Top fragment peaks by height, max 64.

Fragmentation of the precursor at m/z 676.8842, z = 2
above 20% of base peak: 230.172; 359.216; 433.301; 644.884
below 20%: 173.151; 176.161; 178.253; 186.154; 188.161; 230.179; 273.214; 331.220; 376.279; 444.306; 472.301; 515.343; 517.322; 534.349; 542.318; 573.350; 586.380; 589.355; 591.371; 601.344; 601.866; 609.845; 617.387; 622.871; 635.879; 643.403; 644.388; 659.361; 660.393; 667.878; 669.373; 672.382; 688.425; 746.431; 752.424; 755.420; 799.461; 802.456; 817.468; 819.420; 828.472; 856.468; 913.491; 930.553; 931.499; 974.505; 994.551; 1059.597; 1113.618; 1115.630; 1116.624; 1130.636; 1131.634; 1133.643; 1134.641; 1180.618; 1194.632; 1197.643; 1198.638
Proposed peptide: (tmt)-Q(deam)LEAM(ox)TGK(tmt)
Assignment confidence: firm, 99%
Other possibilities: n/a
Modified residues: a TMT 6/10/11-plex tag on the N-terminus, deamidation on Q1, oxidation on M5 and a TMT 6/10/11-plex tag on K8
Molecular formula: C52[13C]8H103N11[15N]2O19S
Precursor error: +8.5 ppm
Matched intensity: 69%
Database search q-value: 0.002
Source protein: Small ribosomal subunit protein uS3 (rpsC, B8G1X2)
Taxon: Desulfitobacterium hafniense
Neutral mass: 1351.754 Da
Fragment matches:
  644.884 precursor-CH4SO++
  230.172 cleaved tag
  433.301 y2+
  359.216 b1+
  601.344 b3+
  688.425 y5-CH4SO+
  672.382 b4+
  617.387 y4-CH4SO+
  930.553 y7-CH4SO+
  331.220 a1+
  534.349 y3+
  472.301 b2+
  573.350 a3+
  817.468 y6-CH4SO+
  755.420 b5-CH4SO+
  444.306 a2+
  376.279 y1+
  644.388 a4+
  856.468 b6-CH4SO+
  517.322 y3-NH3+
  752.424 y5+
  913.491 b7-CH4SO+
  667.878 precursor-H2O++
  994.551 y7+
  819.420 b5+

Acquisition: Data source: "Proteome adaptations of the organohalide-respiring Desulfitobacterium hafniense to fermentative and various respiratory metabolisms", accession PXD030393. Sample source (organism): Desulfitobacterium hafniense DCB-2. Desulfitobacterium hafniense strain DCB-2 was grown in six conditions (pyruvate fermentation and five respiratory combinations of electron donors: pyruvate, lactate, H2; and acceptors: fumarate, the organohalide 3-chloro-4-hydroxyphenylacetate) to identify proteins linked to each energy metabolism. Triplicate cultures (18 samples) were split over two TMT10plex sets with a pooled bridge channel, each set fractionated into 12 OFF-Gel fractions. Sample details: strain: DCB-2; material: cells; extract: OFF-Gel peptide fraction; fraction: 02. The digest was prepared with trypsin. How were the spectra acquired? On Orbitrap Fusion Lumos, using HCD.